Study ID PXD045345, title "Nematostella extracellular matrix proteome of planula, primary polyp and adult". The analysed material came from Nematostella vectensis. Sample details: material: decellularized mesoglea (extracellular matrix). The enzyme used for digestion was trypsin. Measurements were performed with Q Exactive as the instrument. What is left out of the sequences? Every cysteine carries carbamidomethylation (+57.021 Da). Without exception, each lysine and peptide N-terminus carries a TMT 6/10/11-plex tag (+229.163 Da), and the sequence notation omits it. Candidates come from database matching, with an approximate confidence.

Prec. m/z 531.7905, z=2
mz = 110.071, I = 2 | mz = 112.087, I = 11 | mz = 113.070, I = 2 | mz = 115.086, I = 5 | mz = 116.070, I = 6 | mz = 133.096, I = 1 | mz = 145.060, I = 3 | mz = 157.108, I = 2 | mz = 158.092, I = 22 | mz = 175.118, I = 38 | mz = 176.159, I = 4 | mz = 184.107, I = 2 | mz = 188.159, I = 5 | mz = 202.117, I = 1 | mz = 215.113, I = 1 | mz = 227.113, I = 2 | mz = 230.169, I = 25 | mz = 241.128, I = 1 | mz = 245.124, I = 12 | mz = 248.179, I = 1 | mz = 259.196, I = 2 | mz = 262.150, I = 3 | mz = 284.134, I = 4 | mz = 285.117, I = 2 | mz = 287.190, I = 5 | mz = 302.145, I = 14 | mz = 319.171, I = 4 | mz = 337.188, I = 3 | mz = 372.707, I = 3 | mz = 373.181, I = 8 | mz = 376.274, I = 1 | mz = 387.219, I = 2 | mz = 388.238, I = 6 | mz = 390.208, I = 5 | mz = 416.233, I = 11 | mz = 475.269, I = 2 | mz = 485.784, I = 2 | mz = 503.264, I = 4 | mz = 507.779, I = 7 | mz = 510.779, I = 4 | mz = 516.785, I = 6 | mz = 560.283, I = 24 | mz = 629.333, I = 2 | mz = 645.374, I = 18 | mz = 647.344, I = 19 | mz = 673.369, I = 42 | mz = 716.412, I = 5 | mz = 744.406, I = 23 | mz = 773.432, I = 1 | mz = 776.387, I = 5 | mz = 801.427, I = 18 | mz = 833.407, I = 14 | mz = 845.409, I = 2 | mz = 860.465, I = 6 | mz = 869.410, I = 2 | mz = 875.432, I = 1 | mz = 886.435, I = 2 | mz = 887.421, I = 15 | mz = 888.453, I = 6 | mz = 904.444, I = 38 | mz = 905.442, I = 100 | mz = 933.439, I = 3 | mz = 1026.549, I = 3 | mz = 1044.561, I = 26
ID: GESGLAGSR (99%)
Molecular formula: C40[13C]4H76N13[15N]O16; Calculated monoisotopic mass: 1061.5668 Da; Explained intensity: 55%; Cleavages seen: 8 of 8; Protein: Uncharacterized protein (NEMVEDRAFT_v1g204742, A7S046); Position in protein: 570-578; Species: Nematostella vectensis; Order taken from the database: none
Marked peaks: y1 = 175.12, y2 = 262.15, y3 = 319.17, y4 = 390.21, y7 = 647.34, y8 = 776.39, b1 = 287.19, b2 = 416.23, b3 = 503.26, b4 = 560.28, b5 = 673.37, b6 = 744.41, b7 = 801.43, b8 = 888.45, y1-H2O = 157.11, y1-NH3 = 158.09, y2-NH3 = 245.12, y3-NH3 = 302.15, y4-NH3 = 373.18, y7-H2O = 629.33, a1 = 259.20, a2 = 388.24, a3 = 475.27, a5 = 645.37, a6 = 716.41, a7 = 773.43, a8 = 860.47, int(SG) = 145.06, R-NH3 immonium = 112.09, whole tag = 230.17